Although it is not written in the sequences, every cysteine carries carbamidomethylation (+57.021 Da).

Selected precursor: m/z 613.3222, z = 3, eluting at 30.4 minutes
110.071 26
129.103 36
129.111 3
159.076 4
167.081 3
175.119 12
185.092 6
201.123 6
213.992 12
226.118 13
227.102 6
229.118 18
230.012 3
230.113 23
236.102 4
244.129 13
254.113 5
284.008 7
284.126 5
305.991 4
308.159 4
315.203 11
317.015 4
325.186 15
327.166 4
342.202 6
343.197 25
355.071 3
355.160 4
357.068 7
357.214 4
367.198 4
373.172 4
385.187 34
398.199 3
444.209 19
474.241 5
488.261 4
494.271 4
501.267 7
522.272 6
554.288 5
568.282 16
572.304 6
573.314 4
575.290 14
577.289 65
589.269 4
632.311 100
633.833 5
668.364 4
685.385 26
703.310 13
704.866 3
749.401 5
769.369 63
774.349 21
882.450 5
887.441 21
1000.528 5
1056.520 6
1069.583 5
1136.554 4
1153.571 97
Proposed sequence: KN[+0.9840]VSAAIPSSIHGSANQR 0.99
Monoisotopic mass: 1836.9442 Da
Share of listed intensity explained: 72%
Bond coverage: 13 of 17
Protein match: V-set and transmembrane domain-containing protein 2A (VSTM2A, Q8TAG5)
Precursor neutral mass: 1836.945 Da
Residues whose order the peaks leave open: K1-N2, A15-Q17
Peak assignments:
| m/z | ion |
|---|---|
| 110.071 | H immonium |
| 159.076 | int(SA) |
| 167.081 | int(PS-H2O) |
| 175.119 | y1 |
| 185.092 | int(PS) |
| 201.123 | int(SI) |
| 226.118 | b2-H2O |
| 227.102 | b2-NH3 |
| 230.113 | int(SAA) |
| 244.129 | b2 |
| 315.203 | a3 |
| 325.186 | b3-H2O |
| 343.197 | b3 |
| 373.172 | int(N[+0.9840]VSA) |
| 385.187 | y7(2+) |
| 488.261 | y4 |
| 501.267 | b5 |
| 554.288 | b6-H2O |
| 568.282 | y11-H2O(2+) |
| 572.304 | b6 |
| 575.290 | y5 |
| 577.289 | y11(2+) |
| 632.311 | y6 |
| 633.833 | y12(2+) |
| 668.364 | b7-NH3 |
| 685.385 | b7 |
| 704.866 | y14(2+) |
| 769.369 | y7 |
| 882.450 | y8 |
| 1056.520 | y10 |
| 1069.583 | b11 |
| 1136.554 | y11-NH3 |
| 1153.571 | y11 |

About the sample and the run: The specimen is from Homo sapiens. Proteins were digested with trypsin. Fragmentation used: HCD.